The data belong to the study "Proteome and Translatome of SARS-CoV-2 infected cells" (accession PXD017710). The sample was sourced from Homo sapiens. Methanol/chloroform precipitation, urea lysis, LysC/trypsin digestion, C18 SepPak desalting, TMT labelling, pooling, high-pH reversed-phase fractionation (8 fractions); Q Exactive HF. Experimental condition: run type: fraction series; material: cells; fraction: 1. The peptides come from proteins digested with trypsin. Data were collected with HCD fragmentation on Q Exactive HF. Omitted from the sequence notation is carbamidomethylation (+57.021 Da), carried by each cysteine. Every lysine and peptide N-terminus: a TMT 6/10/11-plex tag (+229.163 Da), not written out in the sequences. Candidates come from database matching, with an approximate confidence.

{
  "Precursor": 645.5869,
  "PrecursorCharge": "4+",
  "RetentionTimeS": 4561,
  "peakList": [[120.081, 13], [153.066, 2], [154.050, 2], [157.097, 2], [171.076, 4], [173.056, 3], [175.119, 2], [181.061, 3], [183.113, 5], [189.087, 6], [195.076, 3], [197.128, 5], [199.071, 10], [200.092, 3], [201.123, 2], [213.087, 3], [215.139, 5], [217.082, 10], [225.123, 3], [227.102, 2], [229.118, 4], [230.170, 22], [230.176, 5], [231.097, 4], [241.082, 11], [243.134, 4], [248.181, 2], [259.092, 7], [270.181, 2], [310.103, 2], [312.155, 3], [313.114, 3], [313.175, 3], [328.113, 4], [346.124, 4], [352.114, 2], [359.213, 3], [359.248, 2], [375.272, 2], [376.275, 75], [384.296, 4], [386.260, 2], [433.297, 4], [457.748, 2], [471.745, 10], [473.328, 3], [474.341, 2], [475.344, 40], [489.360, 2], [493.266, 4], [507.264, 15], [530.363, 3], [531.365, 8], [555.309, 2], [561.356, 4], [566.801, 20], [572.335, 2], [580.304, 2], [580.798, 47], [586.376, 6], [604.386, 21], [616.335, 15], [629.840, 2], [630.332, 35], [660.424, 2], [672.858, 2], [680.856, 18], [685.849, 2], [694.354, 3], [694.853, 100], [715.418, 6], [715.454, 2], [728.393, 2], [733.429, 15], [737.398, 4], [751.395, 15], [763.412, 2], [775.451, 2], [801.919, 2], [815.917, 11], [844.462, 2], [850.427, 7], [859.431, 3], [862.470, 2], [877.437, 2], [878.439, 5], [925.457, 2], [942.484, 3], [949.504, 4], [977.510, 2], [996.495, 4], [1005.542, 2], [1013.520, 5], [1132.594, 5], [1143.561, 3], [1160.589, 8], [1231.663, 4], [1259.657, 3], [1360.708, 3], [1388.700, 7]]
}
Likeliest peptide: EGRPSGEAFVELESEEEVK, probability 0.99
PTMs: only the fixed ones
Elemental formula: C106[13C]8H181N25[15N]2O40
Order not fixed by the main ion series: G2-R3, P4-E7
Fragment ions:
  120.081 imm F
  189.087 int(ES-CO)
  199.071 int(ES-H2O)
  201.123 int(VE-CO)
  215.139 int(EL-CO)
  217.082 int(ES)
  225.123 int(EL-H2O)
  229.118 int(VE)
  230.170 intact tag
  231.097 int(EE-CO)
  241.082 int(EE-H2O)
  243.134 int(EL)
  259.092 int(EE)
  328.113 int(ESE-H2O)
  346.124 int(ESE)
  359.213 b1
  359.248 y1-NH3
  376.275 y1
  471.745 b7(2+)
  475.344 y2
  507.264 b8(2+)
  555.309 b3-NH3
  572.335 b3
  580.798 b9(2+)
  586.376 y3-H2O
  604.386 y3
  630.332 b10(2+)
  685.849 b11-H2O(2+)
  694.853 b11(2+)
  715.418 y4-H2O
  733.429 y4
  751.395 b12(2+)
  815.917 b13(2+)
  844.462 y5-H2O
  850.427 b14-H2O(2+)
  859.431 b14(2+)
  862.470 y5
  925.457 b7-NH3
  942.484 b7
  949.504 y6
  996.495 b8-NH3
  1013.520 b8
  1132.594 a9
  1143.561 b9-NH3
  1160.589 b9
  1231.663 a10
  1259.657 b10
  1360.708 a11
  1388.700 b11